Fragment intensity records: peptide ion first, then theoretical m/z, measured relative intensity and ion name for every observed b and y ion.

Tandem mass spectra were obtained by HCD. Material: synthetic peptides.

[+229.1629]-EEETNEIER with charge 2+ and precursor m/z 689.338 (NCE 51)
ion at 175.119, 100.00 [y1]
ion at 304.162, 10.00 [y2]
ion at 359.213, 41.99 [b1]
ion at 417.246, 15.00 [y3]
ion at 488.255, 50.00 [b2]
ion at 546.288, 3.00 [y4]
ion at 617.298, 50.98 [b3]
ion at 660.331, 3.00 [y5]
ion at 718.346, 25.00 [b4]
ion at 761.379, 6.00 [y6]
ion at 832.389, 23.00 [b5]
ion at 890.421, 2.00 [y7]
ion at 961.431, 4.00 [b6]
ion at 1019.464, 2.00 [y8]

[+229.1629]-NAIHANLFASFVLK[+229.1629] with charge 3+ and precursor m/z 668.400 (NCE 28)
ion at 333.200, 13.00 [b4(2+)]
ion at 368.719, 14.00 [b5(2+)]
ion at 376.276, 35.01 [y1]
ion at 415.250, 1.00 [b2]
ion at 425.740, 79.98 [b6(2+)]
ion at 482.282, 100.00 [b7(2+)]
ion at 489.360, 64.99 [y2]
ion at 528.334, 9.00 [b3]
ion at 555.817, 52.98 [b8(2+)]
ion at 588.428, 47.00 [y3]
ion at 591.335, 62.99 [b9(2+)]
ion at 634.851, 30.00 [b10(2+)]
ion at 665.393, 7.00 [b4]
ion at 708.385, 11.00 [b11(2+)]
ion at 735.497, 28.00 [y4]
ion at 738.432, 1.00 [y11(2+)]
ion at 757.919, 23.00 [b12(2+)]
ion at 814.462, 5.00 [b13(2+)]
ion at 822.529, 41.99 [y5]
ion at 850.473, 2.00 [b6]
ion at 893.566, 34.01 [y6]
ion at 963.557, 3.00 [b7]
ion at 1040.634, 18.99 [y7]
ion at 1110.626, 1.00 [b8]
ion at 1153.718, 3.00 [y8]
ion at 1267.761, 2.00 [y9]

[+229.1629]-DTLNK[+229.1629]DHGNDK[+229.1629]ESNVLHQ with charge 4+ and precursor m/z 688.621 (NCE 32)
ion at 147.076, 37.01 [y1]
ion at 284.135, 64.99 [y2]
ion at 345.197, 20.00 [b1]
ion at 397.219, 6.00 [y3]
ion at 428.243, 8.00 [b7(3+)]
ion at 446.245, 8.00 [b2]
ion at 447.251, 7.00 [b8(3+)]
ion at 485.265, 5.00 [b9(3+)]
ion at 515.818, 11.00 [b5(2+)]
ion at 523.607, 12.00 [b10(3+)]
ion at 559.329, 9.00 [b3]
ion at 573.332, 100.00 [b6(2+)]
ion at 641.861, 22.00 [b7(2+)]
ion at 642.693, 5.00 [b11(3+)]
ion at 670.372, 10.00 [b8(2+)]
ion at 673.372, 4.00 [b4]
ion at 685.707, 12.00 [b12(3+)]

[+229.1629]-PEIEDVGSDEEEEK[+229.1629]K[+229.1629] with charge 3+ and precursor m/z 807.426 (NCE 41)
ion at 327.223, 2.00 [b1]
ion at 367.270, 22.00 [y2(2+)]
ion at 376.276, 58.98 [y1]
ion at 431.792, 12.00 [y3(2+)]
ion at 456.266, 100.00 [b2]
ion at 496.313, 14.00 [y4(2+)]
ion at 560.834, 12.00 [y5(2+)]
ion at 569.350, 32.01 [b3]
ion at 625.356, 21.00 [y6(2+)]
ion at 682.869, 3.00 [y7(2+)]
ion at 698.392, 23.00 [b4]
ion at 726.385, 5.00 [y8(2+)]
ion at 733.534, 14.00 [y2]
ion at 754.896, 8.00 [y9(2+)]
ion at 804.430, 11.00 [y10(2+)]
ion at 813.419, 85.99 [b5]
ion at 861.944, 2.00 [y11(2+)]
ion at 862.576, 9.00 [y3]
ion at 912.488, 12.00 [b6]
ion at 926.465, 3.00 [y12(2+)]
ion at 969.509, 6.00 [b7]
ion at 991.619, 8.00 [y4]
ion at 1120.661, 6.00 [y5]
ion at 1171.568, 11.00 [b9]
ion at 1249.704, 4.00 [y6]
ion at 1300.611, 2.00 [b10]
ion at 1451.763, 4.00 [y8]
ion at 1508.784, 4.00 [y9]

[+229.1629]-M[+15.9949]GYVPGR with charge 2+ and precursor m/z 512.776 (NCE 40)
ion at 175.119, 100.00 [y1]
ion at 232.140, 3.95 [y2]
ion at 329.193, 53.96 [y3]
ion at 377.206, 5.26 [b1]
ion at 428.262, 9.21 [y4]
ion at 434.227, 5.26 [b2]
ion at 591.325, 3.95 [y5]
ion at 597.290, 11.84 [b3]
ion at 648.346, 38.16 [y6]
ion at 696.359, 9.21 [b4]